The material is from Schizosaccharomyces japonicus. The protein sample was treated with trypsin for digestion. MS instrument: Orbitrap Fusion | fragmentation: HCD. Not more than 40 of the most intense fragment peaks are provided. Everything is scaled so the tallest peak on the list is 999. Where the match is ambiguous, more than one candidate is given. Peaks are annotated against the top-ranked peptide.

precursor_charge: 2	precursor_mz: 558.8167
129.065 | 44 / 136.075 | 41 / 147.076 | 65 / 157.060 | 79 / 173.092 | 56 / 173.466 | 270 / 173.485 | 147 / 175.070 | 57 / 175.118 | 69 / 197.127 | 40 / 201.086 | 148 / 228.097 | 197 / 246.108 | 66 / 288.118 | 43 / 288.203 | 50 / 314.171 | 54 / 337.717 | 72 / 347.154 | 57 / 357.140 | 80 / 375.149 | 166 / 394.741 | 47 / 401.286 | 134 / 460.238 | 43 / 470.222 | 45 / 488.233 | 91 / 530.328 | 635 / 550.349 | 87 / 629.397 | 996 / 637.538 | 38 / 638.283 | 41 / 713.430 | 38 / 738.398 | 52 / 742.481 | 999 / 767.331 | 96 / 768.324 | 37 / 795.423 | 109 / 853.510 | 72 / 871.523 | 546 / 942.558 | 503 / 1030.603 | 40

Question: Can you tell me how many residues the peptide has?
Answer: It contains 10 residues.

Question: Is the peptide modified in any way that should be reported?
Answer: None to report.

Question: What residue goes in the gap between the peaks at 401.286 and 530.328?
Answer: The step is 129.042; glutamate (E) has residue mass 129.043 and matches it.

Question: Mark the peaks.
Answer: 175.12 y1+ +R | 288.20 y2+ +I | 401.29 y3+ +I | 530.33 y4+ +E | 629.40 y5+ +V | 742.48 y6+ +L | 871.52 y7+ +E | 942.56 y8+ +A | 175.07 b2+ +SS | 246.11 b3+ +A | 375.15 b4+ +E | 488.23 b5+ +L | 853.51 y7-H2O+ | 157.06 b2-H2O+ | 228.10 b3-H2O+ | 357.14 b4-H2O+ | 470.22 b5-H2O+ | 147.08 a2+ | 347.15 a4+ | 460.24 a5+ | 173.09 int(AE-CO) | 201.09 int(AE) | 288.12 int(SAE) | 314.17 int(AEL)

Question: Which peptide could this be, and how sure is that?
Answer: SSAELVEIIR
Conf.: 0.99

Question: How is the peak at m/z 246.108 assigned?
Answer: What appears at m/z 246.108 is b3+, namely the first 3 residues (SSA), charge 1+.

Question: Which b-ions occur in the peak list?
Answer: b2, b3, b4 and b5.

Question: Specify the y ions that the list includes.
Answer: y1, y2, y3, y4, y5, y6, y7 and y8.

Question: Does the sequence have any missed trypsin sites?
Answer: No missed sites.